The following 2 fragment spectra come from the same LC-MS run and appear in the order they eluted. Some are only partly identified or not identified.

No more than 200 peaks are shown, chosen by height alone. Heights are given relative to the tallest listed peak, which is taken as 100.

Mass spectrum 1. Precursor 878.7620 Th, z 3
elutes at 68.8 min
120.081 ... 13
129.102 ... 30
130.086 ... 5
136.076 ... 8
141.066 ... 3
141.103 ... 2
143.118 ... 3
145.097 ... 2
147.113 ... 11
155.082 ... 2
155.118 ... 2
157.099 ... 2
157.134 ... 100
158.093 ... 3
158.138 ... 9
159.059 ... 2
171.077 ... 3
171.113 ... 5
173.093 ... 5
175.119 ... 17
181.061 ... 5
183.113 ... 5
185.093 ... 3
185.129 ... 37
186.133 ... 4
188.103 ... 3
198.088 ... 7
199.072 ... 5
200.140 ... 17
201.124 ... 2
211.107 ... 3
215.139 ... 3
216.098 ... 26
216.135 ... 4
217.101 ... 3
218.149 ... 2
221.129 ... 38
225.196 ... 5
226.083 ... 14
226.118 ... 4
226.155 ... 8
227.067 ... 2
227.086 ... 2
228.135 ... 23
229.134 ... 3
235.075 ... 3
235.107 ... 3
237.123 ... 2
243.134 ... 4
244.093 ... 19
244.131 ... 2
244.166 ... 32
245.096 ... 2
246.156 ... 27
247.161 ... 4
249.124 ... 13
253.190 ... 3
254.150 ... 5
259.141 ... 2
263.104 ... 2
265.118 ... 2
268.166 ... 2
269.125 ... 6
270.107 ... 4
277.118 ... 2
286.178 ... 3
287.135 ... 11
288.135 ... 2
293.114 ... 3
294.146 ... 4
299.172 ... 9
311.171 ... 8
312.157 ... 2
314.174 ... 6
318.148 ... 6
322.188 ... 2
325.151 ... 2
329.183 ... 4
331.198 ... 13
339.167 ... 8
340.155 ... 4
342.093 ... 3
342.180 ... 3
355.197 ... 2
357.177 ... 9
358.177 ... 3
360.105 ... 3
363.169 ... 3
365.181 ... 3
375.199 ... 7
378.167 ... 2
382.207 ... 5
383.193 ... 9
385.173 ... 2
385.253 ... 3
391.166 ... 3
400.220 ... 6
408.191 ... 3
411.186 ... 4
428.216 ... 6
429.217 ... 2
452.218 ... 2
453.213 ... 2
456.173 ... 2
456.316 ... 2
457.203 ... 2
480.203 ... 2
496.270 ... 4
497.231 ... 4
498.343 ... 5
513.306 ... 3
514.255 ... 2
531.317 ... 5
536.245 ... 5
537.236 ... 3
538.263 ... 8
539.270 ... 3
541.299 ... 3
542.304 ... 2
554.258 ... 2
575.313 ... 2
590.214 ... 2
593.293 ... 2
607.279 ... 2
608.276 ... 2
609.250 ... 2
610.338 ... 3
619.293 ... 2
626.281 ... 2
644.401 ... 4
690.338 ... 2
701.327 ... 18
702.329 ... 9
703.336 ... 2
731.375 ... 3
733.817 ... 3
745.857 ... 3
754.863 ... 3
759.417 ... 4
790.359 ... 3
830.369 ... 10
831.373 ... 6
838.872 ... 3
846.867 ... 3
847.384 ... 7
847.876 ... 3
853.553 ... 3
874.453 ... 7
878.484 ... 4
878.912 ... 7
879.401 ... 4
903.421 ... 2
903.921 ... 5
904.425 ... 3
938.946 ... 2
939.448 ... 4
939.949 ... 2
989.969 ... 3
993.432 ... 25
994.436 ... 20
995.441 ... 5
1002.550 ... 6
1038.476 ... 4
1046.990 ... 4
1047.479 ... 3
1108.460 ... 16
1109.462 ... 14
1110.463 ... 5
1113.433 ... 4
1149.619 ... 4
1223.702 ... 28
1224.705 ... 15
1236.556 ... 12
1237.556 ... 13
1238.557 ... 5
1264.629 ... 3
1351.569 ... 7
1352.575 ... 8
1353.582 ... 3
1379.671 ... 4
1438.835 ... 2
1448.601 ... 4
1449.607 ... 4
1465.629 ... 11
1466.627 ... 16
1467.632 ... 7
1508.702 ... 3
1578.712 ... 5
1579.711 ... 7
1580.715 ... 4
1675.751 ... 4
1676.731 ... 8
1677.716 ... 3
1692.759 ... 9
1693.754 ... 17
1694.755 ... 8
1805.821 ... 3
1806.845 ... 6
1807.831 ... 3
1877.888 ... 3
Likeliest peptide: AIENLNTAINLN(+0.98)DKDYEYYEAR selected as M+1
Estimated probability: 0.40
Alternative assignments: AIENLNTAIN(+0.98)LNDKDYEYYEAR selected as M+1, probability 0.30; AIENLNTAINLNDKDYEYYEAR selected as M+2, probability 0.20
Deamidation and a 13C precursor both add about 1 Da.
Fragment assignments (top candidate):
157.13  a(2)
185.13  b(2)
246.16  y(2)
216.10  NT internal
993.43  y(7)
228.14  NL internal
994.44  y(7) iso1
244.09  EN internal
701.33  y(5)
1693.75  y(13)
175.12  y(1)
200.14  NL-CO internal
1108.46  y(8)
1466.63  y(11)
1109.46  y(8) iso1
226.08  EN-H2O internal
1237.56  y(9) iso1
1236.56  y(9)
287.14  NTA internal
830.37  y(6)
158.14  a(2) iso1
702.33  y(5) iso1
299.17  AIN internal
357.18  IEN internal
538.26  y(4)
136.08  Imm-Y
1694.76  y(13) iso1
1352.58  y(10) iso1
1676.73  y(13)-NH3
339.17  IEN-H2O internal
311.17  LNT-H2O internal
847.38  y(13)^2+
198.09  NT-H2O internal
1467.63  y(11) iso1
1351.57  y(10)
1579.71  y(12)
375.20  y(3)
400.22  a(4)
831.37  y(6) iso1
428.22  b(4)
269.13  NTA-H2O internal
314.17  b(3)
1806.85  y(14)
903.92  y(14)^2+
995.44  y(7) iso2
1110.46  y(8) iso2
1238.56  y(9) iso2
173.09  TA internal
243.13  IE internal
939.45  y(15)^2+
1448.60  y(11)-H2O
1449.61  y(11)-H2O iso1
216.14  DK-CO internal
1675.75  y(13)-H2O
329.18  LNT internal
1149.62  b(11)-H2O
186.13  b(2) iso1
1038.48  y(17)-NH3^2+
1046.99  y(17)^2+
1580.72  y(12) iso1
411.19  b(4)-NH3
1379.67  b(13)-H2O
247.16  y(2) iso1
733.82  y(11)^2+
513.31  a(5)
358.18  IEN internal iso1
539.27  y(4) iso1
790.36  y(12)^2+
229.13  y(2)-NH3
541.30  b(5)
1353.58  y(10) iso2
1877.89  y(15)
286.18  a(3)
904.43  y(14)^2+ iso1
989.97  y(16)^2+
342.18  NLN internal
158.09  y(1)-NH3
293.11  YE internal
217.10  NT internal iso1
838.87  y(13)-NH3^2+
188.10  y(3)^2+
215.14  IE-CO internal
265.12  YE-CO internal
703.34  y(5) iso2
145.10  TA-CO internal
939.95  y(15)^2+ iso1
542.30  b(5) iso1
245.10  EN internal iso1
155.08  TA-H2O internal
429.22  b(4) iso1
244.13  DK internal

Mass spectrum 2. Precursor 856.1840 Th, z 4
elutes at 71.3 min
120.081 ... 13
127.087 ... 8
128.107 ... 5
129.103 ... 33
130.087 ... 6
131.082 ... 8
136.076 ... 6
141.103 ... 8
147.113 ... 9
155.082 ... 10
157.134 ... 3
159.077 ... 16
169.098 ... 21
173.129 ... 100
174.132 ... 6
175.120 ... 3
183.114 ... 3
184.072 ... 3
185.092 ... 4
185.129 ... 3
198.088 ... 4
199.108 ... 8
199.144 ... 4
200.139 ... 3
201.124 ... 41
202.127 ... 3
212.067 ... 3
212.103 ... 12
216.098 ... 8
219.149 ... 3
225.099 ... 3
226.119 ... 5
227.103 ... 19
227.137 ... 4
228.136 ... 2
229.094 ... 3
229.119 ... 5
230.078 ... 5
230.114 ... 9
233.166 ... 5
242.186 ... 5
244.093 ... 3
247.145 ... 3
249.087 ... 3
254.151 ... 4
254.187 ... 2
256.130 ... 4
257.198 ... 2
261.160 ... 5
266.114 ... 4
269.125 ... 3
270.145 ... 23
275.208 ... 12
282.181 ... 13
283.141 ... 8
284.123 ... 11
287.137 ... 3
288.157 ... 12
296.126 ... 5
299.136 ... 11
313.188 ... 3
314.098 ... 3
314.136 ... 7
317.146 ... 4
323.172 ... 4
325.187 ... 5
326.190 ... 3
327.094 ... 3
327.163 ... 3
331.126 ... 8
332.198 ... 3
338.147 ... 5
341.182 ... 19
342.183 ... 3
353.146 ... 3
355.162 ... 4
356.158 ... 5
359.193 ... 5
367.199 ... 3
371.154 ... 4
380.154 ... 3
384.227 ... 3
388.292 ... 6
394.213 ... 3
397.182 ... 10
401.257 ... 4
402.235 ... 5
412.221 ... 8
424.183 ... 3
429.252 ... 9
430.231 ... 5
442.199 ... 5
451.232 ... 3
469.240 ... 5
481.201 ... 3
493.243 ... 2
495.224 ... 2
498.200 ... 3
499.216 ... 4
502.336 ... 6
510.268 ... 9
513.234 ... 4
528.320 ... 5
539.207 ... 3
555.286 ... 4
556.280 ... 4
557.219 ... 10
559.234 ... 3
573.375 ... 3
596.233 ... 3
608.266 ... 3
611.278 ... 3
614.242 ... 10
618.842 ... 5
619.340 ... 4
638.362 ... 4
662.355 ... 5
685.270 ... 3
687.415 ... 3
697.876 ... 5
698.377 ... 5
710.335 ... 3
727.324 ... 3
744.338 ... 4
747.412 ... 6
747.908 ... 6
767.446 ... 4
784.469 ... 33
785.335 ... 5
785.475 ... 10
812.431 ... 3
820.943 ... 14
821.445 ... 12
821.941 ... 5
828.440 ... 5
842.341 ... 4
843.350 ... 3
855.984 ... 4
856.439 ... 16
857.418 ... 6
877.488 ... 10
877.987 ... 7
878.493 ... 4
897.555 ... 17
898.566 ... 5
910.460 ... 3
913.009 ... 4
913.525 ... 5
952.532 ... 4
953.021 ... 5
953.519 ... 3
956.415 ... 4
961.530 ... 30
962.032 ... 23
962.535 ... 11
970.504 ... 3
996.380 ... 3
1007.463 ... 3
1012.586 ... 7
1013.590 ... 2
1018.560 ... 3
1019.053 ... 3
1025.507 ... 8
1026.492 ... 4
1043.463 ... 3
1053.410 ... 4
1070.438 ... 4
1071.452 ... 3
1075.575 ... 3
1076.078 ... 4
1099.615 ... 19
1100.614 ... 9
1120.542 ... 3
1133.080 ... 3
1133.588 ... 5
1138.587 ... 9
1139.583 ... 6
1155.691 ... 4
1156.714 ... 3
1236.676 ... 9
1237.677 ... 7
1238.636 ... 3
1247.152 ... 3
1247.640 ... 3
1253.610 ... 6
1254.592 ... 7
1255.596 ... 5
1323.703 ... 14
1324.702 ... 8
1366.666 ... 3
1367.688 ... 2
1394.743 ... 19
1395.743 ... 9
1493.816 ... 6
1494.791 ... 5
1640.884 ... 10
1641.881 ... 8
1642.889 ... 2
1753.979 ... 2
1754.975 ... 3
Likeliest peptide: SISAAGPESQDLDNNPAIFVASHSDLPNANLKK selected as M+1
Estimated probability: 0.95
Mods: none | Elemental formula: C147H234N42O52 | Share of listed intensity explained: 77% | Cleavages seen: 27 of 32 | Order taken from the database: S1-I2, G6-Q10
Fragment assignments:
173.13  a(2)
201.12  b(2)
784.47  y(7)
129.10  y(1)-H2O
961.53  y(18)^2+
962.03  y(18)^2+ iso1
270.15  b(3)-H2O
169.10  PA internal
227.10  PE internal
341.18  b(4)-H2O
1099.62  y(10)
1394.74  y(13)
897.56  y(8)
159.08  SA internal
820.94  y(15)^2+
1323.70  y(12)
120.08  Imm-F
282.18  PAI internal
275.21  y(2)
821.45  y(15)^2+ iso1
288.16  b(3)
212.10  NP internal
962.54  y(18)^2+ iso2
284.12  GPE internal
155.08  GP internal
877.49  y(16)^2+
557.22  PESQD internal
1640.88  y(15)
785.48  y(7) iso1
397.18  NNPA internal
147.11  y(1)
1236.68  y(11)
1395.74  y(13) iso1
429.25  PAIF internal
510.27  PNANL internal
1100.61  y(10) iso1
230.11  SAA internal
331.13  SQD internal
141.10  PA-CO internal
1641.88  y(15) iso1
283.14  NPA internal
1324.70  y(12) iso1
199.11  PE-CO internal
216.10  SQ internal
412.22  b(5)-H2O
127.09  GP-CO internal
131.08  SA-CO internal
1012.59  y(9)
877.99  y(16)^2+ iso1
314.14  PES internal
1237.68  y(11) iso1
1493.82  y(14)
130.09  y(1)-NH3
747.91  y(14)^2+ iso1
502.34  y(4)
174.13  a(2) iso1
747.41  y(14)^2+
388.29  y(3)
697.88  y(13)^2+
261.16  IF internal
325.19  LPN internal
662.36  y(12)^2+
359.19  b(4)
618.84  y(11)^2+
953.02  y(18)-NH3^2+
233.17  IF-CO internal
469.24  b(6)-H2O
528.32  PAIFV internal
229.12  DL internal
698.38  y(13)^2+ iso1
296.13  PES-H2O internal
230.08  DN internal
226.12  AGP internal
898.57  y(8) iso1
402.24  a(5)
242.19  LK internal
430.23  b(5)
821.94  y(15)^2+ iso2
1133.59  y(21)^2+ iso1
638.36  PNANLK internal
878.49  y(16)^2+ iso2
355.16  AGPE internal
1076.08  y(20)^2+ iso1
371.15  GPES internal
266.11  GPE-H2O internal
198.09  SQ-H2O internal
913.01  y(17)^2+
619.34  y(11)^2+ iso1
952.53  y(18)-H2O^2+
767.45  y(7)-NH3
244.09  QD internal
247.15  FV internal
1018.56  y(19)^2+
384.23  y(7)-NH3^2+
287.14  SAAG internal
1019.05  y(19)^2+ iso1
1133.08  y(21)^2+
1043.46  b(11)
687.42  y(6)
219.15  FV-CO internal
225.10  SH internal
202.13  b(2) iso1
200.14  NL-CO internal
229.09  NN internal
183.11  b(2)-H2O
573.38  y(5)
1075.58  y(20)^2+
342.18  b(4)-H2O iso1
812.43  y(15)-NH3^2+
332.20  AIF internal
326.19  LPN internal iso1
1238.64  y(23)-NH3^2+
157.13  AI-CO internal
185.13  AI internal
1247.15  y(23)^2+
1754.98  y(16) iso1
953.52  y(18)-NH3^2+ iso1
1013.59  y(9) iso1
228.14  NL internal
257.20  y(2)-H2O
1753.98  y(16)
1642.89  y(15) iso2

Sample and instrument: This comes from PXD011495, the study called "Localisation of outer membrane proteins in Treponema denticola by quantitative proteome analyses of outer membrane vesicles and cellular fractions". The analysed material came from Treponema denticola ATCC 35405. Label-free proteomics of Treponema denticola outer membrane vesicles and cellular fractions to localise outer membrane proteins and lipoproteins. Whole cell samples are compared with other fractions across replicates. The sample: strain: ATCC 35405. Protease used: trypsin. Spectra were recorded on Q Exactive using HCD fragmentation.